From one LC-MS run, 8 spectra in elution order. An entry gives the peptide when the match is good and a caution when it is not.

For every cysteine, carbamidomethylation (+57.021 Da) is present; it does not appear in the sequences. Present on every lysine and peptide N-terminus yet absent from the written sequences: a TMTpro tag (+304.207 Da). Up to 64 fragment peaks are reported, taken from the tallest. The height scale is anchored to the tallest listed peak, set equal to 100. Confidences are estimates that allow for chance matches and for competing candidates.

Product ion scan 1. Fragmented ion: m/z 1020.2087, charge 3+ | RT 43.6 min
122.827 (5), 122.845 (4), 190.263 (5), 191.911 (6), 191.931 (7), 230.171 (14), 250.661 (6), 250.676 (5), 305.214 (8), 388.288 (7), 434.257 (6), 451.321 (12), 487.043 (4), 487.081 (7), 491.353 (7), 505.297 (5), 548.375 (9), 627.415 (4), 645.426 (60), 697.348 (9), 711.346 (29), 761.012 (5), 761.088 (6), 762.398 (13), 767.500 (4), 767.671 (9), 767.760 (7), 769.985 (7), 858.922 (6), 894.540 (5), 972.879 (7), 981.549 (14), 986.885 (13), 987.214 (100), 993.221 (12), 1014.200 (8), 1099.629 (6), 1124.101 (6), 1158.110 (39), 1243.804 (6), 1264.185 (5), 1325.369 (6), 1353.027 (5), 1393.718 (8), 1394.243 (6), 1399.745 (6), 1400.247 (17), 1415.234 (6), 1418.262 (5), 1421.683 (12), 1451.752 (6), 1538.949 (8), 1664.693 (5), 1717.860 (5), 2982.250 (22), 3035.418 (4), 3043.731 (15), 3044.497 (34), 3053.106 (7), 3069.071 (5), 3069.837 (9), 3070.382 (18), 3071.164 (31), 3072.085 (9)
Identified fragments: 451.321 (y1 +K); 548.375 (y2 +P); 645.426 (y3 +P); 434.257 (b1 +E); 505.297 (b2 +A); 762.398 (b5 +AAD); 1421.683 (b11); 711.346 (b11++); 858.922 (b14++ +PPT); 627.415 (y3-H2O); 1243.804 (y6-H3PO4); 1538.949 (y9-H3PO4); 769.985 (y9-H3PO4++); 1099.629 (y15-H3PO4++); 1158.110 (b17-H3PO4++); 987.214 (precursor-H3PO4+++); 1014.200 (precursor-NH3+++); 305.214 (intact tag)
Candidate peptides:
#1 EAAADTSGREEPPTPKS(+79.97)PPK selected as M+1 (prob. 90%)
Cleavages seen: 8 of 19
From protein: Formin-like protein 1 (Fmnl1, Q9JL26)
Location: 1005-1024
Observed mass: 3057.604 Da (M+1 peak)

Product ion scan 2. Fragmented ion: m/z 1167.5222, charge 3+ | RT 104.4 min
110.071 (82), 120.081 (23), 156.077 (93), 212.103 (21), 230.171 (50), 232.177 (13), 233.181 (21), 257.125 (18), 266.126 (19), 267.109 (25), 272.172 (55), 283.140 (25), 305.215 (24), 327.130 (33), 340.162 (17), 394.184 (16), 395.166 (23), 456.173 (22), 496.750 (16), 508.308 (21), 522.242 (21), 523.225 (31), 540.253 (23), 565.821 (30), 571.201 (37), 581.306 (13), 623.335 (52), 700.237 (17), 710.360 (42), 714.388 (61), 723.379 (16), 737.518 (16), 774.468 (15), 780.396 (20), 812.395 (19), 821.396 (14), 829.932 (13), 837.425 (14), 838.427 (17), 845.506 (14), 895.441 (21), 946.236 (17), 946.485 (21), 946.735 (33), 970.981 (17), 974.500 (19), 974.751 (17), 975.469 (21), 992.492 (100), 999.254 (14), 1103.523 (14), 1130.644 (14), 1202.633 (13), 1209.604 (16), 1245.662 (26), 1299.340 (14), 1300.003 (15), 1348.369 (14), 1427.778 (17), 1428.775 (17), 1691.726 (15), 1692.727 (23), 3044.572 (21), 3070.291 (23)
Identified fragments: 272.172 (y2 +PR); 774.468 (b4); 845.506 (b5 +A); 110.071 (imm(H)); 120.081 (imm(F)); 305.215 (intact tag)
Candidate peptides:
#1 NIIEATHM(+15.99)YDNVAEACSTTEEVFNS(+79.97)PR selected as M+2 (prob. 15%)
#2 NIIEATHM(+15.99)Y(+79.97)DNVAEACSTTEEVFNSPR selected as M+2 (prob. 10%)
#3 NIIEAT(+79.97)HM(+15.99)YDNVAEACSTTEEVFNSPR selected as M+2 (prob. 10%)
Observed mass: 3499.545 Da (M+2 peak)

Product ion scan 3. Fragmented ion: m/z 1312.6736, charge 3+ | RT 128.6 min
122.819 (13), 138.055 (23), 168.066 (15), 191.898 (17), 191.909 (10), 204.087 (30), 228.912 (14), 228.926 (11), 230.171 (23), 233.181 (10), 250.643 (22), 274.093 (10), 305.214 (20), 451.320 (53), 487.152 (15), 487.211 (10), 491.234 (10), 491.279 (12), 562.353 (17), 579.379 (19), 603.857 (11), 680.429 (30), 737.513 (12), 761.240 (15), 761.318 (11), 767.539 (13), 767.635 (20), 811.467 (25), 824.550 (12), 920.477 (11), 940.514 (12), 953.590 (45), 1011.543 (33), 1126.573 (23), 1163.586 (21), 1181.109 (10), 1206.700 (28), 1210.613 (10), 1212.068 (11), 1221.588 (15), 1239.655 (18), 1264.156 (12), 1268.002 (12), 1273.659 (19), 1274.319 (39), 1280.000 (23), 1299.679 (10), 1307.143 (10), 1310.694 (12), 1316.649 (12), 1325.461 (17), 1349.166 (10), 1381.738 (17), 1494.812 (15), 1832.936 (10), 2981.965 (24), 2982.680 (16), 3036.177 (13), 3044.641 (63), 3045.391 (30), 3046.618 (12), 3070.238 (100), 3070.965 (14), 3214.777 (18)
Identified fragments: 451.320 (y1 +K); 579.379 (y2 +Q); 680.429 (y3 +T); 811.467 (y4 +M); 940.514 (y5 +E); 1011.543 (y6 +A); 1126.573 (y7 +D); 1239.655 (y8 +L); 1310.694 (y9 +A); 1381.738 (y10 +A); 1494.812 (y11 +L); 737.513 (b1 +K); 824.550 (b2 +S); 953.590 (b3 +E); 562.353 (y2-NH3); 1307.143 (y22-H2O++); 1206.700 (b6-H3PO4); 603.857 (b6-H3PO4++); 1212.068 (b17-H2O++); 1264.156 (b19-H3PO4++); 1299.679 (b20-H3PO4++); 305.214 (intact tag)
Candidate peptides:
#1 KSEPSS(+79.97)PDHGSSAIEQDLAALDAEMTQK selected as M+1 (prob. 60%)
#2 KSEPS(+79.97)SPDHGSSAIEQDLAALDAEMTQK selected as M+1 (prob. 10%)
#3 KSEPSSPDHGSS(+79.97)AIEQDLAALDAEMTQK selected as M+1 (prob. 10%)
#4 KSEPSSPDHGS(+79.97)SAIEQDLAALDAEMTQK selected as M+1 (prob. 10%)
Observed mass: 3934.999 Da (M+1 peak)

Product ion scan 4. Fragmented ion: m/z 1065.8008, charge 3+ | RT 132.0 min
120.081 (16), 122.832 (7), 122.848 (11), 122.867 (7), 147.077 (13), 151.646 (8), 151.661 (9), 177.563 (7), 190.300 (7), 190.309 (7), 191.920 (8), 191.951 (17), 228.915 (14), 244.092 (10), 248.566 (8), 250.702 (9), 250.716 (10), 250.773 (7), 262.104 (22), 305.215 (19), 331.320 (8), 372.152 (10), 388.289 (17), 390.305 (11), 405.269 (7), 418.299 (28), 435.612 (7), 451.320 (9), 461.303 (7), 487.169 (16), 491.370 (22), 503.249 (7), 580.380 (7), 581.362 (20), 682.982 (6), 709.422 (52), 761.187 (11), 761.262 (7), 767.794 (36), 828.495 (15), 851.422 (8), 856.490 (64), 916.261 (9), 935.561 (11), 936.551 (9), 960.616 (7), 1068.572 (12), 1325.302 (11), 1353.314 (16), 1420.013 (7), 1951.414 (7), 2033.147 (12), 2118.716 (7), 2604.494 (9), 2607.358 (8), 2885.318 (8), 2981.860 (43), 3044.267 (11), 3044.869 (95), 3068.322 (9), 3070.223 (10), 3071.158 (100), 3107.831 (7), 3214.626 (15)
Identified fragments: 147.077 (y1 +Q); 262.104 (y2 +D); 503.249 (y4 +LQ); 418.299 (b1 +I); 581.362 (b2 +Y); 709.422 (b3 +Q); 856.490 (b4 +F); 1068.572 (b6 +PD); 244.092 (y2-H2O); 372.152 (y3-H2O); 390.305 (a1); 828.495 (a4); 120.081 (imm(F)); 305.215 (intact tag)
Candidate peptides:
#1 IYQFPDCDS(+79.97)DEDEDFKLQDQ (prob. 90%)
Precursor mass error: -3.7 ppm
Cleavages seen: 8 of 19
From protein: Septin-4 (Septin4, P28661)
Location: 317-336
Observed mass: 3194.381 Da

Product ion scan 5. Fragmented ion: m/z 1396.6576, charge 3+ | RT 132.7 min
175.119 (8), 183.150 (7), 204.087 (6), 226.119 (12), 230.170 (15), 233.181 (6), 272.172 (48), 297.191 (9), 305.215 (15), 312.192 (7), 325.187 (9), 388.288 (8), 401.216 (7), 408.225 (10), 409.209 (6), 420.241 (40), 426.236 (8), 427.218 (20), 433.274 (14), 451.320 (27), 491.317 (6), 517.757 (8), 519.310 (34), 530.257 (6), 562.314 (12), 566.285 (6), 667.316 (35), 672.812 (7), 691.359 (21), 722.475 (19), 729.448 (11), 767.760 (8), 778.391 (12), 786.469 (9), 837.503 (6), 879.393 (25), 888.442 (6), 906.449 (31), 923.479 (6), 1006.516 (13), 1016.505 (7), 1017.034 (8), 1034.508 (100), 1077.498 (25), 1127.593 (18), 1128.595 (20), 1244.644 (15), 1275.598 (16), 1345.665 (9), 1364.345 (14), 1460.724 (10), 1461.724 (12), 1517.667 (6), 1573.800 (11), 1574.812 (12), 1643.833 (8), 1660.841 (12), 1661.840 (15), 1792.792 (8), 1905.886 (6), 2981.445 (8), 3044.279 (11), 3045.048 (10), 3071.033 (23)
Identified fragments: 175.119 (y1 +R); 272.172 (y2 +P); 401.216 (y3 +E); 530.257 (y4 +E); 667.316 (y5 +H); 879.393 (y7 +PD); 1077.498 (y9 +PT); 1275.598 (y11 +PT); 433.274 (b1 +Q); 562.314 (b2 +E); 691.359 (b3 +E); 778.391 (b4 +S); 906.449 (b5 +Q); 1034.508 (b6 +Q); 1244.644 (b8 +PL); 1460.724 (b10 +TD); 1573.800 (b11 +L); 1660.841 (b12 +S); 672.812 (y12-H3PO4++); 888.442 (b5-H2O); 1016.505 (b6-H2O); 1006.516 (a6); 226.119 (internal QP); 312.192 (internal PLT); 325.187 (internal PAGV); 426.236 (internal PAGVT); 427.218 (internal PLTD); 305.215 (intact tag); 1461.724 (b10 isotope); 1574.812 (b11 isotope); 1661.840 (b12 isotope)
Candidate peptides:
#1 QEESQQPLTDLSPAGVTVLGAFGDS(+79.97)PTPTPDHEEPR selected as M+1 (prob. 90%)
Cleavages seen: 18 of 35
From protein: PILR alpha-associated neural protein (Pianp, Q6P1B3)
Location: 217-252
Observed mass: 4186.951 Da (M+1 peak)

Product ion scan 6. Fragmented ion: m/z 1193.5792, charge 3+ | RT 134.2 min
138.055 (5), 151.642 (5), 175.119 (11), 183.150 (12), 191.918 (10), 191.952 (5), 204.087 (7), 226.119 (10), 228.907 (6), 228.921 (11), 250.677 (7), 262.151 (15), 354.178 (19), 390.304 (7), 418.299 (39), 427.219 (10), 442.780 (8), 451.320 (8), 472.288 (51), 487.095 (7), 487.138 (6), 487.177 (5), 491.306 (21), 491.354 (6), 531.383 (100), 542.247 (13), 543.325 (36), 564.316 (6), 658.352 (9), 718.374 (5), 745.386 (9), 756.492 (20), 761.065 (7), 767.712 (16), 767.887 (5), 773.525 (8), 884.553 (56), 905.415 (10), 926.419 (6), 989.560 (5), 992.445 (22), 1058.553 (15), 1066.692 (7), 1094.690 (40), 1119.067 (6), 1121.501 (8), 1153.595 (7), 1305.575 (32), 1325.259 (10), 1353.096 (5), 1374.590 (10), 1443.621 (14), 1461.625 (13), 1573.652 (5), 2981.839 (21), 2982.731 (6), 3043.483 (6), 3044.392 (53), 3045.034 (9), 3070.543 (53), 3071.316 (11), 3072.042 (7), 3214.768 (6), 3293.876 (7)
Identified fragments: 175.119 (y1 +R); 262.151 (y2 +S); 472.288 (y4 +PL); 543.325 (y5 +A); 658.352 (y6 +D); 745.386 (y7 +S); 905.415 (y8 +C); 992.445 (y9 +S); 1305.575 (y12 +PSE); 418.299 (b1 +L); 531.383 (b2 +L); 756.492 (b4 +PQ); 884.553 (b5 +Q); 1094.690 (b7 +PL); 1374.590 (y13-H3PO4); 1461.625 (y14-H3PO4); 390.304 (a1); 1066.692 (a7); 226.119 (internal PQ); 354.178 (internal PQQ); 427.219 (internal PSLE); 542.247 (internal PSLED); 564.316 (internal PQQPL)
Candidate peptides:
#1 LLPQQPLPSLEDAGQQSS(+79.97)PSESCSDAPLSR (prob. 90%)
Precursor mass error: +6.3 ppm
Cleavages seen: 14 of 29
From protein: Protein scribble homolog (Scrib, Q80U72)
Location: 415-444
Observed mass: 3577.716 Da

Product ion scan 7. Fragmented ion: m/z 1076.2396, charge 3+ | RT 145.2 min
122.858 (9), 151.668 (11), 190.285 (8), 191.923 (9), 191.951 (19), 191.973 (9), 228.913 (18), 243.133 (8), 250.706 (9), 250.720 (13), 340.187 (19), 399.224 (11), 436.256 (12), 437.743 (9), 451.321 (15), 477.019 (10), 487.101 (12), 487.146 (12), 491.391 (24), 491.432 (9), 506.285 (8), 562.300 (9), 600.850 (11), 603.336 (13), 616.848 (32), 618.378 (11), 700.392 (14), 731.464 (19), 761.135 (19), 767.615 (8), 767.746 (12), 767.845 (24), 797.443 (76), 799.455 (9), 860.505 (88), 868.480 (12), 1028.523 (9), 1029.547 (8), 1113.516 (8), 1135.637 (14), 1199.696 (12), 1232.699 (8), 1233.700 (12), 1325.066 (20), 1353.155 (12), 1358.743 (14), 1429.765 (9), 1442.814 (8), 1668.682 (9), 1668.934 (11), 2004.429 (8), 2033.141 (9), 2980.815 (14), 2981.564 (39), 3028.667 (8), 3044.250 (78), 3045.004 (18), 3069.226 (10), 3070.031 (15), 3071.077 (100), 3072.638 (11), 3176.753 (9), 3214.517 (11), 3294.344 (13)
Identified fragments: 506.285 (y4); 603.336 (y5 +P); 700.392 (y6 +P); 797.443 (y7 +P); 399.224 (y7++); 868.480 (y8 +A); 1135.637 (y11 +PGL); 1232.699 (y12 +P); 616.848 (y12++); 618.378 (b3 +ALE); 731.464 (b4 +L); 860.505 (b5 +E); 1199.696 (b8 +PLE); 1358.743 (y14-H3PO4); 1429.765 (y15-H3PO4); 1029.547 (y21-H3PO4++); 340.187 (internal LEP); 436.256 (internal PPGLA); 1233.700 (y12 isotope)
Candidate peptides:
#1 ALELEPLELEGSLAGS(+79.97)PPGLAPPPPPHR selected as M+1 (prob. 98%)
Cleavages seen: 11 of 27
From protein: Proline-rich protein 7 (Prr7, Q3V0I2)
Location: 53-80
Observed mass: 3225.697 Da (M+1 peak)

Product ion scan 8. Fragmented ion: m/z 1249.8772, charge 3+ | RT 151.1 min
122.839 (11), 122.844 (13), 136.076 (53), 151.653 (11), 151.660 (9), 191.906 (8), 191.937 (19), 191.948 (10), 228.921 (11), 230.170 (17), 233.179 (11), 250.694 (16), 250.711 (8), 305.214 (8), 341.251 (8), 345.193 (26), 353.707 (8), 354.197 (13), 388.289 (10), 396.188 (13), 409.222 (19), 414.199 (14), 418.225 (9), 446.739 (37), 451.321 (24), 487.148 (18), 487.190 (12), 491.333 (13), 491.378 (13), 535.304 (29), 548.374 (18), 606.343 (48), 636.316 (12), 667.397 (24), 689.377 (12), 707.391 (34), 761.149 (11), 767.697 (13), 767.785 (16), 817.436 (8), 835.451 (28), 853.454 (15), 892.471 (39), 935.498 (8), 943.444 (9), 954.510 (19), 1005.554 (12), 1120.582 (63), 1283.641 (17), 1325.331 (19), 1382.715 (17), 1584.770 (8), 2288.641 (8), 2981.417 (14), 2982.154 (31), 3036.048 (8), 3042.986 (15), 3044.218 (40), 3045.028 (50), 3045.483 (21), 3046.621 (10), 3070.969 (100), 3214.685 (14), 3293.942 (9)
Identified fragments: 707.391 (b3 +DRM); 354.197 (b3++); 892.471 (b6 +GGA); 446.739 (b6++); 1005.554 (b7 +I); 414.199 (y6-H2O++); 689.377 (b3-H2O); 345.193 (b3-H2O++); 305.214 (intact tag)
Candidate peptides:
#1 DRMGGAITAASCNHSSSM(+15.99)EEGEDSTFVTS(+79.97)RR selected as M+1 (prob. 20%)
#2 DRMGGAITAASCNHSSSM(+15.99)EEGEDS(+79.97)TFVTSRR selected as M+1 (prob. 10%)
#3 DRMGGAITAASCNHSSSM(+15.99)EEGEDSTFVT(+79.97)SRR selected as M+1 (prob. 10%)
#4 DRMGGAITAASCNHSSSM(+15.99)EEGEDST(+79.97)FVTSRR selected as M+1 (prob. 5%)
Observed mass: 3746.610 Da (M+1 peak)

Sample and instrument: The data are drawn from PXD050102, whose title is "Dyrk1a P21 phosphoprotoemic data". The sample derives from Mus musculus. Whole brains snap-frozen, trypsin-digested, fractionated by solid-phase extraction; phosphopeptides enriched by site-specific antibody immunoaffinity (protein A beads); LC-MS/MS on Orbitrap Fusion. Sample details: material: whole brain; time: postnatal day 21; extract: phosphopeptide immunoaffinity enrichment. The sample was digested using trypsin. Setup: Orbitrap Fusion, HCD.